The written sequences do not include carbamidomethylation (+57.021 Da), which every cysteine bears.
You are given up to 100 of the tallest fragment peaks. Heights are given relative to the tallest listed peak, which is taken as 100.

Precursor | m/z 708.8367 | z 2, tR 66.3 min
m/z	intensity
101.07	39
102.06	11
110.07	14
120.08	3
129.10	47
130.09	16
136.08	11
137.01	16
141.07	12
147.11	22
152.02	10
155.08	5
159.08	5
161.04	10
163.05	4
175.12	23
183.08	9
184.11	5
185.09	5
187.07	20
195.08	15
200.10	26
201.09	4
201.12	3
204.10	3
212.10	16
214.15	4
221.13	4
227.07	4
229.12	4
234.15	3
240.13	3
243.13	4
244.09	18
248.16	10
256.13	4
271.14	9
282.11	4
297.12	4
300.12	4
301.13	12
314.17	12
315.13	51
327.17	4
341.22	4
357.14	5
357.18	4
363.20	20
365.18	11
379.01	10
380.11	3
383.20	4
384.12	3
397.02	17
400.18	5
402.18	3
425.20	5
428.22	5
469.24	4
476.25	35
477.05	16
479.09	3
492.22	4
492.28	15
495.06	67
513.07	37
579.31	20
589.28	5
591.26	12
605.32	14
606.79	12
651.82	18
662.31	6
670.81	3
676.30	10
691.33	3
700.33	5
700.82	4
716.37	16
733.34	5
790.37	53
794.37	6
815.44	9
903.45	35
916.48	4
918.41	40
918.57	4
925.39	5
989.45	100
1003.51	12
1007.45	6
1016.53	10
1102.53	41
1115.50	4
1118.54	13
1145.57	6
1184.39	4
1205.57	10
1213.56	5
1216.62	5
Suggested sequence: NPSDSTVHSPFTK, very likely
Monoisotopic mass: 1415.6681 Da | Intensity explained: 22% | Observed mass: 1415.659 Da
Interpreted peaks: 129.10: y1-H2O, 147.11: y1, 579.31: y5, 651.82: y12 2+, 716.37: y6, 130.09: y1-NH3, 212.10: b2, 195.08: b2-NH3, 492.28: y4, 110.07: immonium H, 1118.54: y10, 1003.51: y9, 1205.57: y11, 248.16: y2, 815.44: y7, 271.14: a3, 925.39: b9, 184.11: a2, 700.33: parent-NH3 2+, 916.48: y8, 282.11: b3-NH3, 120.08: immonium F
Probably co-isolated: AQAELLGAADEATR, 2+, precursor 708.36. Ions: 175.12: y1, 200.10: b2, 400.18: b4, 476.25: y4, 662.31: y6, 733.34: y7, 790.37: y8, 903.45: y9, 1016.53: y10, 1145.57: y11, 1216.62: y12

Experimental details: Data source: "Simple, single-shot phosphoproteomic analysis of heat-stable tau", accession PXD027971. Organisms in this study: Macaca mulatta and Rattus norvegicus. The sample: material: dorsolateral prefrontal cortex; time: 25.3 years of age; age group: aged; extract: heat-stable fraction, total lysate (unenriched). Protease for the digest: trypsin. Instrument: Q Exactive.